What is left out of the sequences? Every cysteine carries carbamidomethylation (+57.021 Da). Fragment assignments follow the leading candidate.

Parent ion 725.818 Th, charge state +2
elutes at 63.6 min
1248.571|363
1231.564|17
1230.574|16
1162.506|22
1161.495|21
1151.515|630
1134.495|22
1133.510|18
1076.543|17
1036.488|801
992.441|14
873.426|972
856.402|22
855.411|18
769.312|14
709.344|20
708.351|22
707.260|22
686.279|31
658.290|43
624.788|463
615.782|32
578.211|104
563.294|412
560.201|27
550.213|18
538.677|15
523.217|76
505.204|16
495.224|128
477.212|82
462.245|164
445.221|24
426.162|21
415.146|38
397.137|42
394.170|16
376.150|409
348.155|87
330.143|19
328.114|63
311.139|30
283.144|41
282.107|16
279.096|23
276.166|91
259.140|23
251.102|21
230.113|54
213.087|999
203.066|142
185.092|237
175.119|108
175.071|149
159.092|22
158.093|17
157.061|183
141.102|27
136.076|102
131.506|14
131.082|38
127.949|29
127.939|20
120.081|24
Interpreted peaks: 213.087 = int. DP; 873.426 = y6; 1036.488 = y7; 1151.515 = y8; 624.788 = y9^2+; 563.294 = y4; 376.150 = int. PDY; 1248.571 = y9; 185.092 = int. DP-CO; 462.245 = y3; 175.071 = a2; 203.066 = b2; 175.119 = y1; 578.211 = b5; 136.076 = immonium Y; 276.166 = y2; 523.217 = int. PDYF; 328.114 = int. DPD; 397.137 = b4-H2O; 283.144 = int. YF-CO; 415.146 = b4; 615.782 = y9-H2O^2+; 686.279 = int. PDYFY; 311.139 = int. YF; 560.201 = b5-H2O; 445.221 = y3-NH3; 120.081 = immonium F; 279.096 = int. DY; 259.140 = y2-NH3; 707.260 = b6-H2O; 159.092 = immonium W; 1134.495 = y8-NH3; 856.402 = y6-NH3; 708.351 = y5-H2O; 426.162 = int. DYF; 251.102 = int. DY-CO; 1133.510 = y8-H2O; 550.213 = a5; 855.411 = y6-H2O; 158.093 = y1-NH3; 282.107 = b3-H2O
Call: SDPDYFYTWTR
Estimated probability: 99%
PTMs: none
Molecular formula: C68H87N15O21
Monoisotopic mass: 1449.6201 Da
Intensity explained: 88%
Cleavages seen: 8 of 10
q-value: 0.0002
Precursor neutral mass: 1449.621 Da
Stretches of unproven order: S1-D2, F6-Y7

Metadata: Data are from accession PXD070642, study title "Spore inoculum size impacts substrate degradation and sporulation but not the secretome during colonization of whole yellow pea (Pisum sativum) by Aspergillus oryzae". Organisms in this study: Lathyrus oleraceus and Aspergillus oryzae RIB40. Experimental condition: material: aqueous extract of colonized pea; time: 7 days; medium: whole yellow pea (solid-state fermentation). Cleaved with trypsin. Measured on Orbitrap Exploris 480.